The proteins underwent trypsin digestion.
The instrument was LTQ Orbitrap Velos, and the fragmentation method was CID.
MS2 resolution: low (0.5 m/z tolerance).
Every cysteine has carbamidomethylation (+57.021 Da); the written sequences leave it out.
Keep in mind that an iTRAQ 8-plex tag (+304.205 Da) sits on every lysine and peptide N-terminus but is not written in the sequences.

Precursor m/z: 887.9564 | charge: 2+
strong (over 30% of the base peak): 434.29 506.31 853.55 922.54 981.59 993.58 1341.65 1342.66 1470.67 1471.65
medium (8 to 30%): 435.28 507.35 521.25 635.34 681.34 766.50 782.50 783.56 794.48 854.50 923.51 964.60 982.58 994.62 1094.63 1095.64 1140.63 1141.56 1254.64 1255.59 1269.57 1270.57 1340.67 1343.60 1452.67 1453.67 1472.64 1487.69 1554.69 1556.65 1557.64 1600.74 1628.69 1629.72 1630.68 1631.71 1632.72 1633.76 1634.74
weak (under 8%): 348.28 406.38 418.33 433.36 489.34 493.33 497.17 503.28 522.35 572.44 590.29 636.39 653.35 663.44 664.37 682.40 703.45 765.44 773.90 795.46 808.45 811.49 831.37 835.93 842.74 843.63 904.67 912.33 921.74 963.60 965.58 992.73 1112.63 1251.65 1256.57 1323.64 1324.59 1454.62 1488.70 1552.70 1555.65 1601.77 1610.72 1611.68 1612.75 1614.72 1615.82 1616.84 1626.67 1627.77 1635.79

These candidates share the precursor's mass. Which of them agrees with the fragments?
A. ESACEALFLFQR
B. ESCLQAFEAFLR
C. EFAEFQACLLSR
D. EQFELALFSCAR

ESCLQAFEAFLR, listed as B.

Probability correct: 99%
Fragment annotation: 435.28 y3; 506.31 y4; 635.34 y5; 782.50 y6; 853.55 y7; 981.59 y8; 1094.63 y9; 1254.64 y10; 1341.65 y11; 434.29 b1; 521.25 b2; 681.34 b3; 794.48 b4; 922.54 b5; 993.58 b6; 1140.63 b7; 1269.57 b8; 1340.67 b9; 1487.69 b10; 1600.74 b11; 489.34 y4-NH3; 765.44 y6-NH3; 963.60 y8-H2O; 964.60 y8-NH3; 503.28 b2-H2O; 663.44 b3-H2O; 1251.65 b8-H2O; 1470.67 b10-NH3; 406.38 a1; 493.33 a2; 653.35 a3; 766.50 a4; 1112.63 a7; 507.35 y4 13C; 522.35 b2 13C; 636.39 y5 13C; 682.40 b3 13C; 783.56 y6 13C; 795.46 b4 13C; 854.50 y7 13C; 923.51 b5 13C; 982.58 y8 13C; 994.62 b6 13C; 1095.64 y9 13C; 1141.56 b7 13C; 1255.59 y10 13C; 1270.57 b8 13C; 1342.66 y11 13C; 1471.65 b10-NH3 13C; 1488.70 b10 13C; 1601.77 b11 13C